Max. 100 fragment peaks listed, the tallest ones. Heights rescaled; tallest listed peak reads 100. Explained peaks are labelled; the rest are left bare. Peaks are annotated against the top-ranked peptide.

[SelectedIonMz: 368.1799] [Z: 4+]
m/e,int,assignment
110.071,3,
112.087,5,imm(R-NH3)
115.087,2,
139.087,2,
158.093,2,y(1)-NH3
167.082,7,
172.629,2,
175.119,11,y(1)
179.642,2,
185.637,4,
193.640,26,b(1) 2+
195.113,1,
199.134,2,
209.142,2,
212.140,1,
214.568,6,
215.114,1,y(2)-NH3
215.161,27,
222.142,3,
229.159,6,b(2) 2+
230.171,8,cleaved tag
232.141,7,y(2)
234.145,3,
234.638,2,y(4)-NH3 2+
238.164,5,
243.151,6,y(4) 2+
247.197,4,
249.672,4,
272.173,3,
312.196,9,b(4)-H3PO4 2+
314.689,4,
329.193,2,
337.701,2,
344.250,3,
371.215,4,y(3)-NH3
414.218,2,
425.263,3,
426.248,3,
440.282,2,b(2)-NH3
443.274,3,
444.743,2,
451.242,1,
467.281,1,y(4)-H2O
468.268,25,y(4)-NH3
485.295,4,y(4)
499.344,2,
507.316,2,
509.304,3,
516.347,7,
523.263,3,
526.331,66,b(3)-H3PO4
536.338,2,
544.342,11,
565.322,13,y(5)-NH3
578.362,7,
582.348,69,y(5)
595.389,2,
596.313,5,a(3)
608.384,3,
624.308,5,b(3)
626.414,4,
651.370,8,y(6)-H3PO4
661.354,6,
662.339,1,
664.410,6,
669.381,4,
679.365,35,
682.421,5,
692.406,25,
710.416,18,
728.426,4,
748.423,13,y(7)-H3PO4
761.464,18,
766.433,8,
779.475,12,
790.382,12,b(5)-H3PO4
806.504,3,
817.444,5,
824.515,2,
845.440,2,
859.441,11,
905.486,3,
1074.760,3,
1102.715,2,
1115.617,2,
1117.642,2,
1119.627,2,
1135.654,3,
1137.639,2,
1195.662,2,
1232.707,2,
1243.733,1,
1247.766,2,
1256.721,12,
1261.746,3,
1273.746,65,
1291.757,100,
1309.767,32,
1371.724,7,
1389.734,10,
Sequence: [TMT6plex]-RAS[Phospho]PS[Phospho]PPRGR
Confidence in the match: 99%
Molecular formula: C52[13C]4H99N20[15N]O21P2 | Monoisotopic mass: 1468.6904 Da | Mass error: +0.1 ppm | Matched intensity: 35% | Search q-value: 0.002 | Organism: Homo sapiens | Neutral mass: 1468.690 Da

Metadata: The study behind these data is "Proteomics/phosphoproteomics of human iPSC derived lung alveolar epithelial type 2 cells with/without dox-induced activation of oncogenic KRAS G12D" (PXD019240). Derived from Homo sapiens. The sample: strain: iPSC line with NKX2-1 GFP and SFTPC tdTomato reporters; material: iPSC-derived alveolar epithelial type 2 cells; genotype: doxycycline-inducible KRAS G12D in AAVS1; extract: phosphopeptide enrichment; tmt mix: doxycycline vs vehicle. The protease here was trypsin. Mass spectrometer: Q Exactive HF-X. The peak lists were processed by MaxQuant, which moves fragments of known charge to their 1+ m/z.